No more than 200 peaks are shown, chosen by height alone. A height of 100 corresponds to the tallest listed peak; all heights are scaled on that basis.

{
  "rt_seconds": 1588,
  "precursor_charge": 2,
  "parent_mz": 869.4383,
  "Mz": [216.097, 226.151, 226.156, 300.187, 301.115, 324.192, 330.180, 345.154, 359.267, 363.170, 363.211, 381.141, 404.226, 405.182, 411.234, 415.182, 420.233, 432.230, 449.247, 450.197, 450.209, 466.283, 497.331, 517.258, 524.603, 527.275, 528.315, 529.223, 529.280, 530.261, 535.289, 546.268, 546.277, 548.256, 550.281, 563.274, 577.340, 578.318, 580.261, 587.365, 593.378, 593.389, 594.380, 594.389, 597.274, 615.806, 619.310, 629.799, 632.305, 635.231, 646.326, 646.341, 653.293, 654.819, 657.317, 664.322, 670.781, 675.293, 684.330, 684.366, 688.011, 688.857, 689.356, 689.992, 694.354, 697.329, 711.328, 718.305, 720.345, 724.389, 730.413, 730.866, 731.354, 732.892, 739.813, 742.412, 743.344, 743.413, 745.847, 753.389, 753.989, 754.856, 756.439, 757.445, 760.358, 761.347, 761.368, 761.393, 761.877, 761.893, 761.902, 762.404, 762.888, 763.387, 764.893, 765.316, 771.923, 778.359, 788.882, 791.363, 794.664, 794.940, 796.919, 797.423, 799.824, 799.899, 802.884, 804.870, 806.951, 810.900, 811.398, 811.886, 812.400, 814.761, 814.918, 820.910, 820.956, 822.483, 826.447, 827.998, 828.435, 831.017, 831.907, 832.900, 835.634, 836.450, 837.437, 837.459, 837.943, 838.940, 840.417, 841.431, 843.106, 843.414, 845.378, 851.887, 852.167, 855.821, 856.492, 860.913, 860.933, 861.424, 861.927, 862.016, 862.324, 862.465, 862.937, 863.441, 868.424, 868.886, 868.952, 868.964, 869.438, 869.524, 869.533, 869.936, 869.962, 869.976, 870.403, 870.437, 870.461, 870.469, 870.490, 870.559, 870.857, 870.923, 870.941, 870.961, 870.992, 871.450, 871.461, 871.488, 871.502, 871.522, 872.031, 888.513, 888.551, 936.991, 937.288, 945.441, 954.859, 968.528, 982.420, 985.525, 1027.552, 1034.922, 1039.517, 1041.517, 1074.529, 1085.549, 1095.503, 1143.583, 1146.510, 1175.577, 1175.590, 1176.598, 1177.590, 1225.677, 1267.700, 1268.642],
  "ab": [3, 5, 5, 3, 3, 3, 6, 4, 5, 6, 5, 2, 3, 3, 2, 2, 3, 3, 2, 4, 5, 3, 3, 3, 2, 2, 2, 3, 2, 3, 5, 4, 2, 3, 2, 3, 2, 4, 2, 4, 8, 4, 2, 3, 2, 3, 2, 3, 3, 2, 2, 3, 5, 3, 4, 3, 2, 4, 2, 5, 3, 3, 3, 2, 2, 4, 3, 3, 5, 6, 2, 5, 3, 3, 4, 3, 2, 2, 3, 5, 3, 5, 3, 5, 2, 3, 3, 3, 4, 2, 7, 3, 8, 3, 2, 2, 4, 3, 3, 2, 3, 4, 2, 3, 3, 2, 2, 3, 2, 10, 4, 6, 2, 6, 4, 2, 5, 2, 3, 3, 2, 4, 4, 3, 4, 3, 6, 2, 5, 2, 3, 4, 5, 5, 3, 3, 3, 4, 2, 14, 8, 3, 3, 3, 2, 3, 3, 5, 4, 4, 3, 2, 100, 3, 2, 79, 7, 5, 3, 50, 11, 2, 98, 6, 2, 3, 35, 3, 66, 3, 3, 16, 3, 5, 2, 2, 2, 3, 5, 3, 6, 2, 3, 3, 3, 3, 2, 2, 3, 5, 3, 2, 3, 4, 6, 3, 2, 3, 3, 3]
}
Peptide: SQFSLTNGM[+15.9949]YPHKLV (99%)
Molecular formula: C78H120N20O23S
Monoisotopic mass: 1736.8556 Da
Precursor mass error: +3.7 ppm
Explained intensity: 27%
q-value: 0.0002
Protein: Large ribosomal subunit protein eL6 (Rpl6, P47911)
Residues: 281-295
Protein's organism: Mus musculus
Residues whose order the peaks leave open: S1-Q2, G8-M9, P11-H12, K13-L14
Annotated peaks:
  216.10 b(2)+
  345.15 b(3)-H2O+
  359.27 y(3)+
  363.17 b(3)+
  450.20 b(4)+
  535.29 a(5)+
  563.27 b(5)+
  593.38 y(5)+
  594.38 y(5)+ M+1
  646.33 b(6)-H2O+
  664.32 b(6)+
  745.85 b(13)-NH3++
  753.39 y(13)-NH3++
  756.44 y(6)+
  760.36 b(7)-H2O+
  761.35 b(7)-NH3+
  761.90 y(13)++
  762.40 y(13)++ M+1
  778.36 b(7)+
  810.90 b(14)++
  811.40 b(14)++ M+1
  837.44 parent-CH4SO++
  837.94 parent-CH4SO++ M+1
  860.91 parent-NH3++
  869.44 parent++
  869.94 parent++ M+1
  982.42 b(9)+
  1074.53 y(9)+
  1175.59 y(10)+
  1176.60 y(10)+ M+1

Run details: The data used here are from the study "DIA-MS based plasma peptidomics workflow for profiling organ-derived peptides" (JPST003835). organism=Mus musculus. Sample details: material: pancreas; extract: endogenous peptide extract. The analysis was done without digesting the sample with a protease. Spectra from timsTOF HT.